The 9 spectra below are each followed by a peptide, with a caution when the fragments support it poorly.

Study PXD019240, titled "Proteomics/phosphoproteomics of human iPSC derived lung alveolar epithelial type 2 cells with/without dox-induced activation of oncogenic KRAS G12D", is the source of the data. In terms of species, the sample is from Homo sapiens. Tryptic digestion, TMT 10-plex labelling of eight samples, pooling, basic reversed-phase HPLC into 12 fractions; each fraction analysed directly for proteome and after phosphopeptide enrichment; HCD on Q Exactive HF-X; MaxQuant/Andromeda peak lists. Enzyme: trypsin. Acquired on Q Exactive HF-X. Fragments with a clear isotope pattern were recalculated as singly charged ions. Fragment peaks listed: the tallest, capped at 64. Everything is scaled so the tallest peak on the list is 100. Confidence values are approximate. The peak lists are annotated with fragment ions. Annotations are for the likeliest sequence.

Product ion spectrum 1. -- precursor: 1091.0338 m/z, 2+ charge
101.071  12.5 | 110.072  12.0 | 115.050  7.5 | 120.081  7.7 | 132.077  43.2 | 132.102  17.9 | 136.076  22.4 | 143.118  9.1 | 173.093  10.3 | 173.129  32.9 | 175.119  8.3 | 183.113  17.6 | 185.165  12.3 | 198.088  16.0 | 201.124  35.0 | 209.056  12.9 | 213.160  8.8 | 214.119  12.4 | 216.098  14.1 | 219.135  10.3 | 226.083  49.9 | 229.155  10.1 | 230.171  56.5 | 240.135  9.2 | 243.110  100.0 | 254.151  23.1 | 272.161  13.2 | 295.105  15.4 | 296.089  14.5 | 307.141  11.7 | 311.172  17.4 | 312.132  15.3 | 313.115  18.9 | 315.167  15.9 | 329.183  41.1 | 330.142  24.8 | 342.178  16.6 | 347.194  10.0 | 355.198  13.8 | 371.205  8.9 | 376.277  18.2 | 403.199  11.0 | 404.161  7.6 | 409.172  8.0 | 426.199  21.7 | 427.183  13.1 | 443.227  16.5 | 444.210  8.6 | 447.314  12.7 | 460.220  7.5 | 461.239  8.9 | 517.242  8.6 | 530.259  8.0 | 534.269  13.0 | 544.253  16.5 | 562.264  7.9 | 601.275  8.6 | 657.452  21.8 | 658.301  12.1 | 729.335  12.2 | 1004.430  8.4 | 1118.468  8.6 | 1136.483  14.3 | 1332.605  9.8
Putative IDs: unidentified

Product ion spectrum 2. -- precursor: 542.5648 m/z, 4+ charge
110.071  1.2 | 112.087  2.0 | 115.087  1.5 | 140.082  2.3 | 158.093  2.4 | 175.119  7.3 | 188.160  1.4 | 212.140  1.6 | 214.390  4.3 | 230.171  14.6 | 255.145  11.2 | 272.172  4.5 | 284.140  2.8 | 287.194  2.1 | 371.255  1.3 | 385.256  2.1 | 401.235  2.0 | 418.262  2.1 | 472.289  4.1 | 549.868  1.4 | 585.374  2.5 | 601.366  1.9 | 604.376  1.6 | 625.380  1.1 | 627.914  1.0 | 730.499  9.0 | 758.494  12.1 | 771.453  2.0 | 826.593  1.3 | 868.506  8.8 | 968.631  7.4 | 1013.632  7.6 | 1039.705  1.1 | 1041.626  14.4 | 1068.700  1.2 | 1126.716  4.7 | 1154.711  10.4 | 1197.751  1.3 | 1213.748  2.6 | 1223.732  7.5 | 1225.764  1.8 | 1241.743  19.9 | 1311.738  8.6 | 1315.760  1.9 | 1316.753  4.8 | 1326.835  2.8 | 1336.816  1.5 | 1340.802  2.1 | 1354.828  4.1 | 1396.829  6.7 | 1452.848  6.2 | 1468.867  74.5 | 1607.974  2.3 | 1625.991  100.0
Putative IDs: unassigned

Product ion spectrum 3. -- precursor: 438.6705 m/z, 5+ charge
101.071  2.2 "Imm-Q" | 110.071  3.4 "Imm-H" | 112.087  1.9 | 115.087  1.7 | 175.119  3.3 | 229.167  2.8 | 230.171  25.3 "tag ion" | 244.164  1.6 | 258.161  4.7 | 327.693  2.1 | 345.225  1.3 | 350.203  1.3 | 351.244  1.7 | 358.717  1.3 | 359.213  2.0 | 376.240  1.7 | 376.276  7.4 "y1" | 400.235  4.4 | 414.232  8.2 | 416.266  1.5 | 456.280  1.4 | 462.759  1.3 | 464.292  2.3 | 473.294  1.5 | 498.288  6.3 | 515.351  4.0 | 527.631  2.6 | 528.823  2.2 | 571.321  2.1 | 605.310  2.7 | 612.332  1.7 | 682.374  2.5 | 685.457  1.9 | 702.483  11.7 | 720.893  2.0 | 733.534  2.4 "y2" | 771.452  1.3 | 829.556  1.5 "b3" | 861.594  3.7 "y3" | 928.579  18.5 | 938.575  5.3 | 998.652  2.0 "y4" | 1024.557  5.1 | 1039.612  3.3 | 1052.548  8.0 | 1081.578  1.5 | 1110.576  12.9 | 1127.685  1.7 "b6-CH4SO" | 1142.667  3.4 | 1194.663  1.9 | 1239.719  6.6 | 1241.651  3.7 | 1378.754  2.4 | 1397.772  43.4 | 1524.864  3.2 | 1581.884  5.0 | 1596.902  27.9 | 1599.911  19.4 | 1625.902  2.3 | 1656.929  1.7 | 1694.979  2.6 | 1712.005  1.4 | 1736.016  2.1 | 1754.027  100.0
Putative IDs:
- (+229.16)-LK(+229.16)EM(+15.99)TNHQK(+229.16)K(+229.16), 80%

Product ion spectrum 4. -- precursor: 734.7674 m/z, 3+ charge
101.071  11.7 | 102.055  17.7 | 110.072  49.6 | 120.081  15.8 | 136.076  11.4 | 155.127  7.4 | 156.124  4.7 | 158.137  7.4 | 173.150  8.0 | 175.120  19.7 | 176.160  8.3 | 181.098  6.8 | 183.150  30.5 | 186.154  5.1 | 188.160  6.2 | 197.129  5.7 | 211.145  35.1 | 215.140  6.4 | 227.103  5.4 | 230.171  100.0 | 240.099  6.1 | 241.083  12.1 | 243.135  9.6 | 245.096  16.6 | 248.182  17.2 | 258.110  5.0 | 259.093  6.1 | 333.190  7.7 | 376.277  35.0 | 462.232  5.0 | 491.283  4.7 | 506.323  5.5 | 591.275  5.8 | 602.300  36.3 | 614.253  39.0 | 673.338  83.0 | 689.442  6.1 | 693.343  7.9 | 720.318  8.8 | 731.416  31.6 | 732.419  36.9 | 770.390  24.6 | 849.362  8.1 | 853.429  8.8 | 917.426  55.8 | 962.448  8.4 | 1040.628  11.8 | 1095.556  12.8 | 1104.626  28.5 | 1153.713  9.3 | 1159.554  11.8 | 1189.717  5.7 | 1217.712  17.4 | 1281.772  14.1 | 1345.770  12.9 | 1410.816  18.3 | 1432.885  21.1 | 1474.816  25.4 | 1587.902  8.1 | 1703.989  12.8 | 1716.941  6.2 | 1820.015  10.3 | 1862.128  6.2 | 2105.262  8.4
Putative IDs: unassigned

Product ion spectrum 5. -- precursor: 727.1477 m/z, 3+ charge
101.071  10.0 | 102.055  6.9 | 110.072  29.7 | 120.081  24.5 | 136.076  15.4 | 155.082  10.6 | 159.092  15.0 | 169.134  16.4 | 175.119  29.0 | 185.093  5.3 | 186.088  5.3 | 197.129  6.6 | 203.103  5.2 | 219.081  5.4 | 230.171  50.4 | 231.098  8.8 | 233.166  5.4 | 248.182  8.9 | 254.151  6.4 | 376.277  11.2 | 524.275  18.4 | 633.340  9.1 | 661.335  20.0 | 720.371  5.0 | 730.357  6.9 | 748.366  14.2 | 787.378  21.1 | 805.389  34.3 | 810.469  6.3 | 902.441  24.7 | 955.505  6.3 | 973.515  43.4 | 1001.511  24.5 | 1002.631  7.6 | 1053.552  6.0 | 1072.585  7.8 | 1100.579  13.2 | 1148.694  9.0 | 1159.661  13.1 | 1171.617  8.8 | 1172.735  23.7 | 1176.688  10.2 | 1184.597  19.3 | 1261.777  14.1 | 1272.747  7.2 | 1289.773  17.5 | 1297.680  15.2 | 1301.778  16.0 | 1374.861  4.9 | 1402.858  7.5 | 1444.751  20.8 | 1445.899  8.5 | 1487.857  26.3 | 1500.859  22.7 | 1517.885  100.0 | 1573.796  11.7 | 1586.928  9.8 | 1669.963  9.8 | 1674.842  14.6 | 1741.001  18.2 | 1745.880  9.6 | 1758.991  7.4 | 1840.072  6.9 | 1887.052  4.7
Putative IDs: unknown

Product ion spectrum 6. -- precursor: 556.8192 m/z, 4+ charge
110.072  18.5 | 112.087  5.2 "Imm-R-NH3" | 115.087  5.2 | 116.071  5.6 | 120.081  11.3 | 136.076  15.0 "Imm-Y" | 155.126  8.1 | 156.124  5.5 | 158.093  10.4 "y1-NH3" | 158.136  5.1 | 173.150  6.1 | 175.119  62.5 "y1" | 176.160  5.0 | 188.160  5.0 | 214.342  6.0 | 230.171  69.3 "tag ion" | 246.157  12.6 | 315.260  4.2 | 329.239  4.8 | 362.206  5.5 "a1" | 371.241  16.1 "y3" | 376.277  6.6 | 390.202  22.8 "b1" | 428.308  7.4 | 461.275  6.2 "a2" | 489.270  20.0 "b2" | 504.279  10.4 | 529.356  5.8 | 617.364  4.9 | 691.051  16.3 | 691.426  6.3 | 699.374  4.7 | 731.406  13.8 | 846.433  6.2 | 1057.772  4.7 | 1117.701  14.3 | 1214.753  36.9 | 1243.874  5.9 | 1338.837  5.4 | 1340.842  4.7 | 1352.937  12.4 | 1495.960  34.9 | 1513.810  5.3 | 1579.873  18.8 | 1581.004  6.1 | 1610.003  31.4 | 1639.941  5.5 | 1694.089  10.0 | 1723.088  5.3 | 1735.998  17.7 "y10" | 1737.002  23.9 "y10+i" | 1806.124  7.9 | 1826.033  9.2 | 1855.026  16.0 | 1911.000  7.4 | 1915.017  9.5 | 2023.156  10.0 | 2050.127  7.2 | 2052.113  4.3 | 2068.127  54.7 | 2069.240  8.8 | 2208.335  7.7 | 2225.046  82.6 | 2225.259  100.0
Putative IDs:
- (+229.16)-C(+57.02)VPC(+57.02)TYK(+229.16)K(+229.16)EPVR, 70%

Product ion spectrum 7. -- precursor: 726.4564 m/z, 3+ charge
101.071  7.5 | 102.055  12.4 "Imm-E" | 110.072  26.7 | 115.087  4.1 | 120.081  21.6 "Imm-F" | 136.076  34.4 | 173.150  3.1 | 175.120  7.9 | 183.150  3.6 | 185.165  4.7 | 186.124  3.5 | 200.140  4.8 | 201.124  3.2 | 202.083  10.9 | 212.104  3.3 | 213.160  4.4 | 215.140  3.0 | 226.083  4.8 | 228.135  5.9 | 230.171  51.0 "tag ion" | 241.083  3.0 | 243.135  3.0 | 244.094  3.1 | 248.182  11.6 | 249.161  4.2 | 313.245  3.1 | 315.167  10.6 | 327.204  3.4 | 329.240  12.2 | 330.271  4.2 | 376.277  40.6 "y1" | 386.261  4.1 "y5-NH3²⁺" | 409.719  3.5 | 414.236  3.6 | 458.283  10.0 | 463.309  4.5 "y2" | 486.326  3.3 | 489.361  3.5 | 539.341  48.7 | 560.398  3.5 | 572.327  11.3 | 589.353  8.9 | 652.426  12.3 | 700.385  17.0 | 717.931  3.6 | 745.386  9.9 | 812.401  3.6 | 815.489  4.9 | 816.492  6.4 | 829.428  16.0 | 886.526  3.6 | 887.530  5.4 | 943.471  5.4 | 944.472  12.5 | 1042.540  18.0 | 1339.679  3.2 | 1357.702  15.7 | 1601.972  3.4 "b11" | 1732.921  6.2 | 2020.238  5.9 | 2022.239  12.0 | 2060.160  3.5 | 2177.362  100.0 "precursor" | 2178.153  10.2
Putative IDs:
- (+229.16)-DGVVFGVEK(+229.16)LVLSK(+229.16), 25%

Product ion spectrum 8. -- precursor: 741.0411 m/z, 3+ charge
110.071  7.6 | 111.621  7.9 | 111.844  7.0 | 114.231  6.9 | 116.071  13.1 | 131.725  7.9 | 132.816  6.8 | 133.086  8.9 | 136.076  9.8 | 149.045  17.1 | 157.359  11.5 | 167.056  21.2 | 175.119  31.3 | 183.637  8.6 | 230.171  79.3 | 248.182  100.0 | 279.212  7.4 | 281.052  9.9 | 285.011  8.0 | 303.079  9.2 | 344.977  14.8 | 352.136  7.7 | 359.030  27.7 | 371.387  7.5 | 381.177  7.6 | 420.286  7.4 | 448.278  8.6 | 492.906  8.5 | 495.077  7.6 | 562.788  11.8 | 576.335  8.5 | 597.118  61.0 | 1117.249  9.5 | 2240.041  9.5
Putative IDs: no peptide assigned

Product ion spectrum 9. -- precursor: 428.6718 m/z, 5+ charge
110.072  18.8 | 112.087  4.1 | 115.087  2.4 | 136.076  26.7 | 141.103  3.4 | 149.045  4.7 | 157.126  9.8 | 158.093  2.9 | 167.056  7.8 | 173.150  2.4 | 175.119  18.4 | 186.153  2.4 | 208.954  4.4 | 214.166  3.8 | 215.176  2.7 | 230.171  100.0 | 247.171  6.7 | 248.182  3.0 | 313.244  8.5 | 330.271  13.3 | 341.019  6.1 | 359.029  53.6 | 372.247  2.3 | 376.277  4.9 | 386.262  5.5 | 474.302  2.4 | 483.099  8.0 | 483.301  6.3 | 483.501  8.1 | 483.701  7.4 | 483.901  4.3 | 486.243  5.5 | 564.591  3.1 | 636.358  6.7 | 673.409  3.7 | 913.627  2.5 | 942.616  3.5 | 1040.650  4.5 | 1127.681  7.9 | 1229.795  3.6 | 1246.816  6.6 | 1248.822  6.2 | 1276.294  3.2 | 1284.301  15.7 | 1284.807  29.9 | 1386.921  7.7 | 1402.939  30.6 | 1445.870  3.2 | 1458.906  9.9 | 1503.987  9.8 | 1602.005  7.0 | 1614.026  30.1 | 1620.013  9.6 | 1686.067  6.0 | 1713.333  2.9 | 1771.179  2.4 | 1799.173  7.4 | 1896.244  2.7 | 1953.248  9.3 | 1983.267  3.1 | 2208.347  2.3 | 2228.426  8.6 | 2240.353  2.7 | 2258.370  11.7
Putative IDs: unknown